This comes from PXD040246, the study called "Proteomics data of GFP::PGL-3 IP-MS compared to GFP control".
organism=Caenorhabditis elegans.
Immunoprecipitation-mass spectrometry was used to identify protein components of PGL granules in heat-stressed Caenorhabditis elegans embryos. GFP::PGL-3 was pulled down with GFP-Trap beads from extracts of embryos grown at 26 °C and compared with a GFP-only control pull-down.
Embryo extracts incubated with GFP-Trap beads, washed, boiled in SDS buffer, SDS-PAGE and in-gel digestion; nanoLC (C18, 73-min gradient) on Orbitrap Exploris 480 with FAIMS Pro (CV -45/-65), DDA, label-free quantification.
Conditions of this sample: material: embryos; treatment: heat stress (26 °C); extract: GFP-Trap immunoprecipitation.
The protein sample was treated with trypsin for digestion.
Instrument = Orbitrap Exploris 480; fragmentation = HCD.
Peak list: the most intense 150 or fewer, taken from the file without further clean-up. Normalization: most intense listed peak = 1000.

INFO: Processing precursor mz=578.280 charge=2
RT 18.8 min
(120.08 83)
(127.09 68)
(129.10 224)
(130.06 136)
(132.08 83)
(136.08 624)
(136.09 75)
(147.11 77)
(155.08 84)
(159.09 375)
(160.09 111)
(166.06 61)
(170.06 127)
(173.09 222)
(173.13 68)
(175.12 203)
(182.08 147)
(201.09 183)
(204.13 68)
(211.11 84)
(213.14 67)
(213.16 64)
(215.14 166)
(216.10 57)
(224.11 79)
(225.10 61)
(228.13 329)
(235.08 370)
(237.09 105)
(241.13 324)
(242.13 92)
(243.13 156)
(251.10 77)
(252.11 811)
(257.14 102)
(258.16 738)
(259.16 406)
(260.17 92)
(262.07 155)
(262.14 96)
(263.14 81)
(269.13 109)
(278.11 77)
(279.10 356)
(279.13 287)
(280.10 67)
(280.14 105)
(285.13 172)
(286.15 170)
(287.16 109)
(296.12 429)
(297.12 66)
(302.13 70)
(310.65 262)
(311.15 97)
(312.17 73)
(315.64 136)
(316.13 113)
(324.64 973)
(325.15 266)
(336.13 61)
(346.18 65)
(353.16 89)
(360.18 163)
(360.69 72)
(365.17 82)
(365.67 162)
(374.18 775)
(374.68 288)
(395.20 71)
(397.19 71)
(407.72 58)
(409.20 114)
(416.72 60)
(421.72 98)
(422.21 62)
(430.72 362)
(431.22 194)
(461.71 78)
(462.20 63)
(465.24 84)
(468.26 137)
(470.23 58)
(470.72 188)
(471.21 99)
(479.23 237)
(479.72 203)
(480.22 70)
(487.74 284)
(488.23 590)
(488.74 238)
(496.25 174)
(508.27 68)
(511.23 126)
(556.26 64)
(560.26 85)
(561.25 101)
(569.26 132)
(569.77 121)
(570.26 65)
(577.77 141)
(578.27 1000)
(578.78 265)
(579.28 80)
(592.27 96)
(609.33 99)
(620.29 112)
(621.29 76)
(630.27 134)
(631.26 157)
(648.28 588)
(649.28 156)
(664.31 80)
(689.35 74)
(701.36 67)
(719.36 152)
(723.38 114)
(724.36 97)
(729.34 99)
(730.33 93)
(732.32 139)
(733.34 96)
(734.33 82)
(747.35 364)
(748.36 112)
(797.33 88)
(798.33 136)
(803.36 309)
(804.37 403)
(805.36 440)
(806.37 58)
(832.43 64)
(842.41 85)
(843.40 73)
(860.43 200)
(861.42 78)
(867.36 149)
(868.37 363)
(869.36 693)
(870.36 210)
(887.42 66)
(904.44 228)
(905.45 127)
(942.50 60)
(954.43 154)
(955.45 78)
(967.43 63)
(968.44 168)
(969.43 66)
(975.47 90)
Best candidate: NHTGTHVLNY
Posterior probability: 99%
Mods: none
Formula: C50H74N16O16
Calculated mass: 1154.5469 Da
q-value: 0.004
Protein match: Alanine--tRNA ligase, cytoplasmic (aars-2, O01541)
Specificity: one end was not made by the enzyme
Explained peaks: imm. Y at 136.08 | y1 at 182.08 | int(VL) at 213.16 | a2 at 224.11 | int(LN) at 228.13 | b2-NH3 at 235.08 | b2 at 252.11 | y2-H2O at 278.11 | y2-NH3 at 279.10 | y2-NH3 13C at 280.10 | y2 at 296.12 | b6-H2O++ at 315.64 | b6-NH3++ at 316.13 | b6++ at 324.64 | b6++ 13C at 325.15 | b3-NH3 at 336.13 | b3 at 353.16 | b7-H2O++ at 365.17 | b7-NH3++ at 365.67 | b7++ at 374.18 | b7++ 13C at 374.68 | int(GTHV) at 395.20 | y3 at 409.20 | b8-H2O++ at 421.72 | b8++ at 430.72 | b8++ 13C at 431.22 | b9-NH3++ at 479.23 | b9++ at 487.74 | y4 at 508.27 | parent-NH3++ at 569.77 | a6 at 620.29 | a6 13C at 621.29 | b6-H2O at 630.27 | b6 at 648.28 | b6 13C at 649.28 | a7 at 719.36 | b7-H2O at 729.34 | b7-NH3 at 730.33 | b7 at 747.35 | a8 at 832.43 | b8 at 860.43 | y8-NH3 at 887.42